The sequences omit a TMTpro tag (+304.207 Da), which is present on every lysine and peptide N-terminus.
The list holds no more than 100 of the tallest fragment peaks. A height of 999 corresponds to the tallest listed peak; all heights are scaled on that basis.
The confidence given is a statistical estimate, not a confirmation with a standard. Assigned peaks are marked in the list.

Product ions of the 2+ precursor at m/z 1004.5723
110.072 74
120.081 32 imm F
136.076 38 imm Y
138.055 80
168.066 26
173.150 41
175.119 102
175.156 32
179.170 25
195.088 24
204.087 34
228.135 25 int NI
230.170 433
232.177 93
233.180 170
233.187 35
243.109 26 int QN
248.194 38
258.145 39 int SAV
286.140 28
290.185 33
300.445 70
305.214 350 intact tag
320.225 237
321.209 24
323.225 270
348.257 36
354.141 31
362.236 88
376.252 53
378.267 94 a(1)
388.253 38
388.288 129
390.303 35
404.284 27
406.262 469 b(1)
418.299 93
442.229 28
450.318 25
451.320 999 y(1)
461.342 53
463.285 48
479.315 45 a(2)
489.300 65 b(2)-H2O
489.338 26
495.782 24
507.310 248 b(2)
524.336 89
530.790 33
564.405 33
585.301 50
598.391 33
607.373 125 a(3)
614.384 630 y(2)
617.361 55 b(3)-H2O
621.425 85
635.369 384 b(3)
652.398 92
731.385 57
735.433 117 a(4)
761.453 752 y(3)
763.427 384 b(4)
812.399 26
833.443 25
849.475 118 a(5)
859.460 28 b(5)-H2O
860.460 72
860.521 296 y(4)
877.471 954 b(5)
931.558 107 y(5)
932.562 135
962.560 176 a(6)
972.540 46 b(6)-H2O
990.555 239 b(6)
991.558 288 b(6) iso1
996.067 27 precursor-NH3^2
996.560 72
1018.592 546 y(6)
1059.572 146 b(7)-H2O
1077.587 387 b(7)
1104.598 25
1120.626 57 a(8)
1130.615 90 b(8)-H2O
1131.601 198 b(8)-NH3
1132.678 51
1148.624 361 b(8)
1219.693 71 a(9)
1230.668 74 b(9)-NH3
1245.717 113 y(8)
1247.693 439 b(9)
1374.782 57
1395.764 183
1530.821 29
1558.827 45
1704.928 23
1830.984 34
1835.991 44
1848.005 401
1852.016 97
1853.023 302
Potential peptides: {"TTQQNISAVFYK": "firm, 99%"}
Calculated mass: 2007.1286 Da
Error: +0.7 ppm
Matched intensity: 67%
Bond coverage: 11 of 11
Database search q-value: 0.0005
From protein: Nebulette (NEBL, O76041)
Residues: 585-596
Residues whose order the peaks leave open: none

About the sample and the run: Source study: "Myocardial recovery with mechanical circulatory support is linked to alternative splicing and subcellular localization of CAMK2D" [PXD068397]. The sample analysed here came from Homo sapiens. Proteins were cut into peptides with trypsin. The measurements were made on Q Exactive HF-X. Fragment peaks have been charge-reduced to 1+ wherever their charge could be determined.